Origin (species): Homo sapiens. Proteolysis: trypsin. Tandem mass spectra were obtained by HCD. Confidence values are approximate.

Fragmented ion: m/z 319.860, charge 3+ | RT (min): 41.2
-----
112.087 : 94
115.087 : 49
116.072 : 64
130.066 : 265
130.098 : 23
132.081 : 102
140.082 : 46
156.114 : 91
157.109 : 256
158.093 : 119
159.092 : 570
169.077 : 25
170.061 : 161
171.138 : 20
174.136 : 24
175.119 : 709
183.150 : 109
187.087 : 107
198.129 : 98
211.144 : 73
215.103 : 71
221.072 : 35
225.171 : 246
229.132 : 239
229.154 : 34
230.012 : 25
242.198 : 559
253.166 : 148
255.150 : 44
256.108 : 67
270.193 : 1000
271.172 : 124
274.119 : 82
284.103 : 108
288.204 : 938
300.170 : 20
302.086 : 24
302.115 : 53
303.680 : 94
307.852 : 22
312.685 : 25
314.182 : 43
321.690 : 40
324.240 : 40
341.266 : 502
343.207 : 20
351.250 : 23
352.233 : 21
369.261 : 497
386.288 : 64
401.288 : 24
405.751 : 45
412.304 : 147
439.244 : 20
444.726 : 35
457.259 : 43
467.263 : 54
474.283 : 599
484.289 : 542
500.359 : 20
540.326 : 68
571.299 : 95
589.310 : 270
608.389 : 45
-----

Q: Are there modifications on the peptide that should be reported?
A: No reportable modification.

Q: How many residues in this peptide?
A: 7 residues.

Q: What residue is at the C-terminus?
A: Arginine (R)

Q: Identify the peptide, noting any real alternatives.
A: RLVDWLR, probability 99%

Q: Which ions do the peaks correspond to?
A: 112.087 [immonium R-NH3], 157.109 [y1-H2O], 158.093 [y1-NH3], 159.092 [immonium W], 175.119 [y1], 215.103 [internal VD], 229.132 [y3-NH3 2+], 242.198 [a2], 253.166 [b2-NH3], 270.193 [b2], 274.119 [internal DW-CO], 288.204 [y2], 300.170 [internal WL], 302.115 [internal DW], 314.182 [parent-NH3 3+], 341.266 [a3], 351.250 [b3-H2O], 352.233 [b3-NH3], 369.261 [b3], 457.259 [y3-NH3], 467.263 [b4-NH3], 474.283 [y3], 484.289 [b4], 571.299 [y4-H2O], 589.310 [y4]

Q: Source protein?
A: AP-5 complex subunit zeta-1 (AP5Z1, O43299), residues 179 to 185.

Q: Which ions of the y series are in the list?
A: y1, y2, y3 and y4.

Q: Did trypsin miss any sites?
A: 1 missed: after R1.

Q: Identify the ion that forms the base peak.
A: m/z 270.193 represents b2, namely the first 2 residues (RL), charge 1+.